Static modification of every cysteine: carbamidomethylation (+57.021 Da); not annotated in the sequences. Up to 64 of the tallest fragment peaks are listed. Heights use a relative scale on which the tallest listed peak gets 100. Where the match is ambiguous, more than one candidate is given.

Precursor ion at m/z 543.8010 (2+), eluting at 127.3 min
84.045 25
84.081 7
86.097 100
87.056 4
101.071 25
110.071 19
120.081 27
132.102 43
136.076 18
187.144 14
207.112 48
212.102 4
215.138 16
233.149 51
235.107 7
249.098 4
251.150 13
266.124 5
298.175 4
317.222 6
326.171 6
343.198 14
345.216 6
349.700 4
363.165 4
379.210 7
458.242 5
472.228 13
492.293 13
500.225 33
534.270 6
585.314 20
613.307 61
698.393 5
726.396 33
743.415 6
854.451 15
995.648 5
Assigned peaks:
- 132.102: y1 +L
- 233.149: y2 +T
- 235.107: b2 +SF
- 363.165: b3 +Q
- 500.225: b4 +H
- 613.307: b5 +L
- 726.396: b6 +L
- 854.451: b7 +Q
- 215.138: y2-H2O
- 343.198: y3-H2O
- 207.112: a2
- 472.228: a4
- 585.314: a5
- 698.393: a6
- 251.150: int(HL)
- 266.124: int(QH)
- 379.210: int(QHL)
- 492.293: int(QHLL)
- 84.045: imm Q-NH3
- 86.097: imm L/I
- 101.071: imm Q
- 110.071: imm H
- 120.081: imm F
Suggested sequence: SFQHLLQTL
Est. probability: 99%
Other candidates: n/a
Theoretical neutral mass: 1085.5869 Da; Error: +0.5 ppm; Matched intensity: 86%; Backbone bonds with an ion: 7 of 8; Stretches of unproven order: S1-F2

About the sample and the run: Proteins were cut into peptides with trypsin. The instrument was Q Exactive Plus.